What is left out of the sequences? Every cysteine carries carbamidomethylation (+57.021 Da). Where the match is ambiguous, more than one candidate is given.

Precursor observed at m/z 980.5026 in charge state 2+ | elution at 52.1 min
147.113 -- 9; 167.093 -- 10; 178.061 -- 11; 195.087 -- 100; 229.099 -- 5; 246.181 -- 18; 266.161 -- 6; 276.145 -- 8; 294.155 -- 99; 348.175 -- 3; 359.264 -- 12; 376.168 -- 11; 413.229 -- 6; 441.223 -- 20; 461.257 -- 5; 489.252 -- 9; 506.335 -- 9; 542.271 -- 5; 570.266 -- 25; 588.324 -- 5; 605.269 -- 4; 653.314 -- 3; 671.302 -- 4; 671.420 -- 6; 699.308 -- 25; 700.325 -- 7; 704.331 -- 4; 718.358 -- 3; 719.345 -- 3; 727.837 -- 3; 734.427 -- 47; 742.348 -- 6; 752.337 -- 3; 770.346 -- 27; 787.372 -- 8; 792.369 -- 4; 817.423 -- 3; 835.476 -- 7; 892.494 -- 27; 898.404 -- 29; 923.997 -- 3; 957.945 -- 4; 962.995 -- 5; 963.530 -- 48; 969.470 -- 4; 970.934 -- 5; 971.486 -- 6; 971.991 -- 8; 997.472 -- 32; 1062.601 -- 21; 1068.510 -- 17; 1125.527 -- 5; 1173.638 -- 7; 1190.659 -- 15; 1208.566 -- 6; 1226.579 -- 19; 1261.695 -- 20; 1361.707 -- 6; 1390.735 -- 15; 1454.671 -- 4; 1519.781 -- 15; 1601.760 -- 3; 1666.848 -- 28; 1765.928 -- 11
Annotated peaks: 147.113: y1; 246.181: y2; 359.264: y3; 506.335: y4; 734.427: y6; 835.476: y7; 892.494: y8; 963.530: y9; 1062.601: y10; 1190.659: y11; 1261.695: y12; 1390.735: y13; 1519.781: y14; 1666.848: y15; 1765.928: y16; 195.087: b2; 294.155: b3; 441.223: b4; 570.266: b5; 699.308: b6; 770.346: b7; 898.404: b8; 997.472: b9; 1068.510: b10; 1125.527: b11; 1226.579: b12; 1454.671: b14; 727.837: b14++; 1173.638: y11-NH3; 276.145: b3-H2O; 752.337: b7-H2O; 1208.566: b12-H2O; 653.314: b13-H2O++; 792.369: b15-H2O++; 167.093: a2; 266.161: a3; 413.229: a4; 542.271: a5; 742.348: a7; 971.991: p-NH3++; 229.099: internal PM; 376.168: internal PMF; 489.252: internal PMFI; 588.324: internal PMFIV
Assignment: GHVFEEAQVAGTPMFIVK
Match confidence: almost certain, 99%
Modifications: none | Theoretical neutral mass: 1958.9924 Da | Explained intensity: 89% | Cleavages seen: 15 of 17 | Neutral mass: 1958.991 Da | Order not fixed by the main ion series: G1-H2, P13-M14

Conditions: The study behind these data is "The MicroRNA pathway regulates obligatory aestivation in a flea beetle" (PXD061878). Sampled organism(s): Psylliodes chrysocephalus. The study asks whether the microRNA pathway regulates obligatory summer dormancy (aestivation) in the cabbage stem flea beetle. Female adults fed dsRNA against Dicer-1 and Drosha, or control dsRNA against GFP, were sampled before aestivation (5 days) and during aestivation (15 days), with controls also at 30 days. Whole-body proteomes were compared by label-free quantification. Sample details: material: whole body, adult females (pool of 4). Protein cleavage by trypsin. Data were collected with HCD fragmentation on Q Exactive.